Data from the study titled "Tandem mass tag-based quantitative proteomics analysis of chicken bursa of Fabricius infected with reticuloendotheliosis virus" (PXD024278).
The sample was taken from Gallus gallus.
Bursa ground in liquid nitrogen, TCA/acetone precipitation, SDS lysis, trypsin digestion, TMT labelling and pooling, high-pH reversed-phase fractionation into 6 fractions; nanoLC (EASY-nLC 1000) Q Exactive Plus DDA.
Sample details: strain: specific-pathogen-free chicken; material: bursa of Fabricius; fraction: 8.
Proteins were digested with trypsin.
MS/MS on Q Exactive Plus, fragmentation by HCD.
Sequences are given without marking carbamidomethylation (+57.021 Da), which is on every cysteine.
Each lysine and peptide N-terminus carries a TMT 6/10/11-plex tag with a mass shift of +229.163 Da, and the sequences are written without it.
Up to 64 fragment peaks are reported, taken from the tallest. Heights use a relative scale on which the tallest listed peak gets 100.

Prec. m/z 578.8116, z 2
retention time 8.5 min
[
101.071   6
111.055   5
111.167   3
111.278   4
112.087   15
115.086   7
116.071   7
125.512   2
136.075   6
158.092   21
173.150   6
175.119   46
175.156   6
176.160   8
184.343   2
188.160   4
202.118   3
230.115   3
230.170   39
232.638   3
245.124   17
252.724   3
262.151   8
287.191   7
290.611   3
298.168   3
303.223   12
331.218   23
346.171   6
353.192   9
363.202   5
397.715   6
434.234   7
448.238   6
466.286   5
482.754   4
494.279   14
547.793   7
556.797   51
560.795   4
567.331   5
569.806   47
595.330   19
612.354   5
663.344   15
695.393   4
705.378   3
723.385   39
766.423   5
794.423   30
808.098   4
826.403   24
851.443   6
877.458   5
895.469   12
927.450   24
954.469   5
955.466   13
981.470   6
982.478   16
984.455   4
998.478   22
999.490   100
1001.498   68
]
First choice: TYTQATSR, 0.99
Molecular formula: C46[13C]4H82N13[15N]O17
Precursor mass error: -0.0 ppm
Backbone bonds with an ion: 7 of 7
Observed mass: 1155.609 Da
Residues the ladder does not order: none
Fragment assignments:
[
101.071   6 imm Q
111.055   5 ?
111.167   3 ?
111.278   4 ?
112.087   15 imm R-17
115.086   7 ?
116.071   7 ?
125.512   2 ?
136.075   6 imm Y
158.092   21 y1-17
173.150   6 ?
175.119   46 y1
175.156   6 ?
176.160   8 ?
184.343   2 ?
188.160   4 ?
202.118   3 internal TQ-28
230.115   3 internal TQ
230.170   39 intact tag
232.638   3 ?
245.124   17 y2-17
252.724   3 ?
262.151   8 y2
287.191   7 ?
290.611   3 ?
298.168   3 ?
303.223   12 a1
331.218   23 b1
346.171   6 y3-17
353.192   9 ?
363.202   5 y3
397.715   6 ?
434.234   7 y4
448.238   6 ?
466.286   5 a2
482.754   4 ?
494.279   14 b2
547.793   7 ?
556.797   51 ?
560.795   4 ?
567.331   5 a3
569.806   47 p-18^2
595.330   19 b3
612.354   5 ?
663.344   15 y6
695.393   4 a4
705.378   3 b4-18
723.385   39 b4
766.423   5 a5
794.423   30 b5
808.098   4 ?
826.403   24 y7
851.443   6 ?
877.458   5 b6-18
895.469   12 b6
927.450   24 ?
954.469   5 ?
955.466   13 ?
981.470   6 ?
982.478   16 ?
984.455   4 ?
998.478   22 ?
999.490   100 ?
1001.498   68 ?
]